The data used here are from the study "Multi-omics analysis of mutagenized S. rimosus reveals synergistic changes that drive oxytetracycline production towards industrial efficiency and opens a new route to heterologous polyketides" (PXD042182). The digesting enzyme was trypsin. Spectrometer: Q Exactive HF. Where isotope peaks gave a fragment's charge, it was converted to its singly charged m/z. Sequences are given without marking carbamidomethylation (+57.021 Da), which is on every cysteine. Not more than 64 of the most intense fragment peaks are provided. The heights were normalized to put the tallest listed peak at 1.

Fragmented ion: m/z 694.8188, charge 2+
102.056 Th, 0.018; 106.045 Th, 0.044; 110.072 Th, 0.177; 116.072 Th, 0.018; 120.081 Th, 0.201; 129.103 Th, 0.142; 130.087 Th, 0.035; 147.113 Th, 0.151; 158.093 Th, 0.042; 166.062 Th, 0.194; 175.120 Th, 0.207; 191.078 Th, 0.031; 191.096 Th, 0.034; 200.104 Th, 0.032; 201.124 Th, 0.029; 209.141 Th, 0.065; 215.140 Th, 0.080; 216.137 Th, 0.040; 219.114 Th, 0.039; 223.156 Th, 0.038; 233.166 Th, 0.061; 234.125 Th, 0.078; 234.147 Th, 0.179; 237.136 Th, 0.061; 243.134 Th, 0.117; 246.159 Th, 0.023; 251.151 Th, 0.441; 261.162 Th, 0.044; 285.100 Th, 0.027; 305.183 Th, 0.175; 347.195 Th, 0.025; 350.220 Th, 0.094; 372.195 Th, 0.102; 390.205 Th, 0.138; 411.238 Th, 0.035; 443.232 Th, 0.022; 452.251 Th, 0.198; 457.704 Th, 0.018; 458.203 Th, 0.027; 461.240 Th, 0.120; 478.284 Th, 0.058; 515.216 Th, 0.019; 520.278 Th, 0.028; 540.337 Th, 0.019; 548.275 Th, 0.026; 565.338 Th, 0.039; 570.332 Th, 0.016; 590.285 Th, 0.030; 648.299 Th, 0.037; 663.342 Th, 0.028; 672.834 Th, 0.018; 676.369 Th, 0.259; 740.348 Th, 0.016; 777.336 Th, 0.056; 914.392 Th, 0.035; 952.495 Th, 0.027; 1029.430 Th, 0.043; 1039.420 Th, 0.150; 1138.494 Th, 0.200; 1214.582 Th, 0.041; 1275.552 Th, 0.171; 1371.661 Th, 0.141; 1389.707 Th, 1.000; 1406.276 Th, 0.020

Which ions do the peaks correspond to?
251.15 is b2, 1138.49 is y10, 110.07 is imm H, 1275.55 is y11, 147.11 is y1, 1039.42 is y9, 129.10 is y1-H2O, 461.24 is y4, 350.22 is b3, 223.16 is a2, 130.09 is y1-NH3, 590.29 is y5, 347.20 is y3, 443.23 is y4-H2O, 102.06 is imm E

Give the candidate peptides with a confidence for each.
1. IHVSACMENAEK | very strong, 99%

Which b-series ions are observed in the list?
b2 and b3.

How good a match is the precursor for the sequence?
The theoretical m/z is 694.8185, which gives an error of +0.5 ppm.

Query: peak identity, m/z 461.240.
mz=461.240; ion=y4; description=the last 4 residues (NAEK), charge 1+

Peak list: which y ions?
y1, y3, y4, y5, y9, y10 and y11.